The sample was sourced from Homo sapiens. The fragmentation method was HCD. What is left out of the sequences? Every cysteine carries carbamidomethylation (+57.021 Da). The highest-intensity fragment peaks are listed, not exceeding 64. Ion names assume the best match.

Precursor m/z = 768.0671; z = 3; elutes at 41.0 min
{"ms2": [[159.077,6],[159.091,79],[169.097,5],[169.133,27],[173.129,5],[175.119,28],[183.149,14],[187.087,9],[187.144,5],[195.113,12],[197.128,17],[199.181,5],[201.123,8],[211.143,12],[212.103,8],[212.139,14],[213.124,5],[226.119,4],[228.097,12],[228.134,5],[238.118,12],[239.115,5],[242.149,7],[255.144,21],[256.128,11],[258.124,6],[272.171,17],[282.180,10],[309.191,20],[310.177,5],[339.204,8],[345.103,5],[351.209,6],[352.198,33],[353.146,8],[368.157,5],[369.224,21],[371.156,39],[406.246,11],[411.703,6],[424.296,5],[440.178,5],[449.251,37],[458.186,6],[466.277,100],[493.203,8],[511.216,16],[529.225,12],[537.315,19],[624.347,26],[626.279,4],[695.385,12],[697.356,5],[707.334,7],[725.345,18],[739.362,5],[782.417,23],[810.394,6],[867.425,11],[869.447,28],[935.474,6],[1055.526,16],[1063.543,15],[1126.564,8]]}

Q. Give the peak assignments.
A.
* 175.119 = y1+ +R
* 272.171 = y2+ +P
* 369.224 = y3+ +P
* 466.277 = y4+ +P
* 537.315 = y5+ +A
* 624.347 = y6+ +S
* 695.385 = y7+ +A
* 782.417 = y8+ +S
* 869.447 = y9+ +S
* 1055.526 = y10+ +W
* 1126.564 = y11+ +A
* 197.128 = b2+ +PV
* 725.345 = b8+
* 935.474 = b10+ +PL
* 1063.543 = b12+ +AG
* 255.144 = y2-NH3+
* 352.198 = y3-NH3+
* 449.251 = y4-NH3+
* 707.334 = b8-H2O+
* 169.133 = a2+
* 697.356 = a8+
* 159.077 = internal GT
* 169.097 = internal AP
* 183.149 = internal PL-CO
* 195.113 = internal PP
* 211.143 = internal PL
* 238.118 = internal PGT-H2O
* 242.149 = internal LAG
* 256.128 = internal PGT
* 258.124 = internal AW
* 282.180 = internal APL
* 339.204 = internal PLAG
* 371.156 = internal PGTD
* 458.186 = internal PGTDS
* 529.225 = internal PGTDSA
* 159.091 = immonium W

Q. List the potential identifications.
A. PVPGTDSAPLAGLAWSSASAPPPR (secure)

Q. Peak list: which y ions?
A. y1, y2, y3, y4, y5, y6, y7, y8, y9, y10 and y11.

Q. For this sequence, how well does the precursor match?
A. m/z calculated: 768.0657. Resulting error: +1.8 ppm.